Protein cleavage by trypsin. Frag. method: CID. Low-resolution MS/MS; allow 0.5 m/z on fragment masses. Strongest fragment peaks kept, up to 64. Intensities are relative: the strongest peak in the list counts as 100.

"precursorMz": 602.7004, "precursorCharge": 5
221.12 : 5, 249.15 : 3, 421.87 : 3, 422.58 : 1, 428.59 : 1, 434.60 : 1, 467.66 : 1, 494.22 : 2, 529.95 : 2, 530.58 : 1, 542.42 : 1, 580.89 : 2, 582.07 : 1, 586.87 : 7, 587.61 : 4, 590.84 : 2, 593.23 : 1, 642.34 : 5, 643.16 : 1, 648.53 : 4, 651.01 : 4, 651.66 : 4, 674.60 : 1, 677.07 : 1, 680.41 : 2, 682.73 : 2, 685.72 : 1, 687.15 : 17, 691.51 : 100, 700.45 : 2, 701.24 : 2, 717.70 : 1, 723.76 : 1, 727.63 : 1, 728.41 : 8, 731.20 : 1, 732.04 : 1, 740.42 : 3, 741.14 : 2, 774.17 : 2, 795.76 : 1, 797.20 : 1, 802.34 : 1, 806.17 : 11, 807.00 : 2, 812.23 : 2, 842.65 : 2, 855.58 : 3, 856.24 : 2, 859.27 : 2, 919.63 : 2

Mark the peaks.
421.87: y7^2, 529.95: y9^2, 586.87: y10^2, 700.45: y12^2, 859.27: y15^2, 249.15: b2, 740.42: b14^2, 806.17: b15^2, 855.58: b16^2, 221.12: a2

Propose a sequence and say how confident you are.
TFGDGVIHESHIDAMVQNSEPLSELKR - very high, 99%